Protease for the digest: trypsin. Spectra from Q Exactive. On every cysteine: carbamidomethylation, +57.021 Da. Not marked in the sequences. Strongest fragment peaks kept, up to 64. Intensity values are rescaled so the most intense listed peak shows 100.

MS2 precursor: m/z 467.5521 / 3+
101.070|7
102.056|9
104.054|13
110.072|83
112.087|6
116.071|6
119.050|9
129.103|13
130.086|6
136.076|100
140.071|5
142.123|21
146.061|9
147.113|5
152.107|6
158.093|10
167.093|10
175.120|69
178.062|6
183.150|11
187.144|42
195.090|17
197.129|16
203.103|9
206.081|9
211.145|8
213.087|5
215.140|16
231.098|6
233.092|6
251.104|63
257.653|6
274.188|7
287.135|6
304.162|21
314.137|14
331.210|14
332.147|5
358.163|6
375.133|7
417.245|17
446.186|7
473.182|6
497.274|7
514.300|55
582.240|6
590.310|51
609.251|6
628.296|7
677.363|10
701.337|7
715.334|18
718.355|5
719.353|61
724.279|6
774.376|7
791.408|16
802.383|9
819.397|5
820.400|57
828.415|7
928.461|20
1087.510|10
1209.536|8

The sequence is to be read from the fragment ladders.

A neutral mass of 1399.634 Da follows from the precursor at m/z 467.5521 with charge 3+.

y ladder, read from the C-terminal end, beginning with water plus a proton (19.018):
y1 175.120: +156.102 = R
y2 304.162: +129.042 = E
y3 417.245: +113.083 = L/I
y4 514.300: +97.055 = P
y5 677.363: +163.063 = Y
y6 791.408: +114.045 = N
y7 928.461: +137.053 = H
Last y ion to MH+: 472.18 = unidentified residues

For the b series, read from the N-terminus and start from a proton (1.007):
b ion 473.182: +472.175 = unidentified residues
b ion 724.279: +251.097 = a gap that fits H + N (order open)

Partial sequence: {472.175}HNYPLER. Each L may be isoleucine.

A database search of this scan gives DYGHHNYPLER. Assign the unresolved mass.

- DYGH: calculated 472.171, observed 472.175
The whole peptide comes to 1399.627 Da, against 1399.634 measured.

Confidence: 0.99
Assignments:
175.120  y1+
304.162  y2+
417.245  y3+
514.300  y4+
257.653  y4++
677.363  y5+
791.408  y6+
928.461  y7+
473.182  b4+
724.279  b6+
158.093  y1-NH3+
287.135  y2-NH3+
497.274  y4-NH3+
774.376  y6-NH3+
251.104  a2+
167.093  int(GH-CO)
183.150  int(PL-CO)
195.090  int(GH)
211.145  int(PL)
332.147  int(GHH)
102.056  imm. E
110.072  imm. H
112.087  imm. R-NH3
136.076  imm. Y
Probable co-eluting peptide: NPEETLSCHGVR (3+, m/z 466.89): y2+ 274.188, y3+ 331.210, y5+ 628.296, y6+ 715.334, y7+ 828.415